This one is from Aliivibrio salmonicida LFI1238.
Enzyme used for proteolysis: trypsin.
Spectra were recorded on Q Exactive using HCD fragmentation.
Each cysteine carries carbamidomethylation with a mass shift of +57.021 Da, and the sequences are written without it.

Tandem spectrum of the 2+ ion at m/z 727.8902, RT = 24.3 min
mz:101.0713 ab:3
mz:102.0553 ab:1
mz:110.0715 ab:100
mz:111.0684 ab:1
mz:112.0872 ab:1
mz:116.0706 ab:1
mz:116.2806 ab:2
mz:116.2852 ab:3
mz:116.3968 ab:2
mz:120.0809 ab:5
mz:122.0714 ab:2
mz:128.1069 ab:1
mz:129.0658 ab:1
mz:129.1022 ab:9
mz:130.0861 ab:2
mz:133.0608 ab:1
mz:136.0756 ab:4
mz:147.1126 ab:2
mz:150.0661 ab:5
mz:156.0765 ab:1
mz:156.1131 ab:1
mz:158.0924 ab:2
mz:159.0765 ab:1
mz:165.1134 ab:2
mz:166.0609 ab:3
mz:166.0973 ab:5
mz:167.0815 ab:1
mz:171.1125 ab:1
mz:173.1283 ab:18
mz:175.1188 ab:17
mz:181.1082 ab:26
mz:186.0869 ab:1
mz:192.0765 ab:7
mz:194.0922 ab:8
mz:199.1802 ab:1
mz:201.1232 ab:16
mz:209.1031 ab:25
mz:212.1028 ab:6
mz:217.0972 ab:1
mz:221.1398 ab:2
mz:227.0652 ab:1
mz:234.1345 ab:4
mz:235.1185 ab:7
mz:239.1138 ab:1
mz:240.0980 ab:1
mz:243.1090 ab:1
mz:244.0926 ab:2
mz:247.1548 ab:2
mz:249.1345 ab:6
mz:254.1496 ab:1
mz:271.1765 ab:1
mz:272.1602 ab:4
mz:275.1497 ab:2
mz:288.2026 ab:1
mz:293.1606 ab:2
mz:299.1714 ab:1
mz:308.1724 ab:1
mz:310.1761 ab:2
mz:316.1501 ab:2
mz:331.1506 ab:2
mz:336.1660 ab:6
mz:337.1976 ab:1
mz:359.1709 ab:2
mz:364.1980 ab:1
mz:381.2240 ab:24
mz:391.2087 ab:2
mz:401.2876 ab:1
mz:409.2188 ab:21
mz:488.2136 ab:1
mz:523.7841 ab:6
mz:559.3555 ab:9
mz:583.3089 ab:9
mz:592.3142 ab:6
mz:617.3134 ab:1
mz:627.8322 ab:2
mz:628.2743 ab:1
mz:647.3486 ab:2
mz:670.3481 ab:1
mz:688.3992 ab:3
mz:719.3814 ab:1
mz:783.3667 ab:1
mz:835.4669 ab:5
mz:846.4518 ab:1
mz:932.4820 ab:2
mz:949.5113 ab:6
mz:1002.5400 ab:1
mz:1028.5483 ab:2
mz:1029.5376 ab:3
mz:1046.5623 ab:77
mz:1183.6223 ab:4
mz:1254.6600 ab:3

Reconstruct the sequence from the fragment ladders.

With a charge of 2+, the precursor at m/z 727.8902 amounts to 1453.766 Da as a neutral molecule.

y series, reading in from the C-terminus, initial value water plus a proton (19.018):
y1 175.1188: +156.1010 = R
y2 288.2026: +113.0838 = L/I
y3 401.2876: +113.0850 = L/I
y5 559.3555: +158.0679 = possibly A + S, or G + T
y6 688.3992: +129.0437 = E
y7 835.4669: +147.0677 = F
y8 949.5113: +114.0444 = N
y9 1046.5623: +97.0510 = P
y10 1183.6223: +137.0600 = H
y11 1254.6600: +71.0377 = A
From the end of the y ladder to the whole peptide (MH+): 200.11 = possibly L/I + S, or T + V

From a start of one proton (1.007), the b ions read from the N-terminal end:
b2 201.1232: +200.1159 = possibly L/I + S, or T + V
b3 272.1602: +71.0370 = A
b4 409.2188: +137.0586 = H

These singly charged ions give only part of the sequence: [gap 200.1159]AHPNFE[gap 158.0679]LLR. I and L are not distinguished.

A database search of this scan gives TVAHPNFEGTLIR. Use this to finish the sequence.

Gap 200.1159 -> TV (200.116)
Gap 158.0679 -> GT (158.069)
Whole peptide: calculated 1453.768 Da, measured 1453.766.

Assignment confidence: 99%
Marked peaks: imm E = 102.0553, imm H = 110.0715, imm R-17 = 112.0872, imm F = 120.0809, y1-17 = 158.0924, internal GT = 159.0765, internal VA = 171.1125, a2 = 173.1283, y1 = 175.1188, internal AH-28 = 181.1082, b2 = 201.1232, internal AH = 209.1031, internal PN = 212.1028, internal HP = 235.1185, b3-18 = 254.1496, y2-17 = 271.1765, b3 = 272.1602, y2 = 288.2026, internal VAH = 308.1724, internal PNF = 359.1709, a4 = 381.2240, b4-18 = 391.2087, y3 = 401.2876, b4 = 409.2188, internal PNFE = 488.2136, y9^2+ = 523.7841, y5 = 559.3555, y10-18^2+ = 583.3089, y10^2+ = 592.3142, y11^2+ = 627.8322, y6 = 688.3992, parent-17^2+ = 719.3814, y7 = 835.4669, y8-17 = 932.4820, y8 = 949.5113, y9-18 = 1028.5483, y9-17 = 1029.5376, y9 = 1046.5623, y10 = 1183.6223, y11 = 1254.6600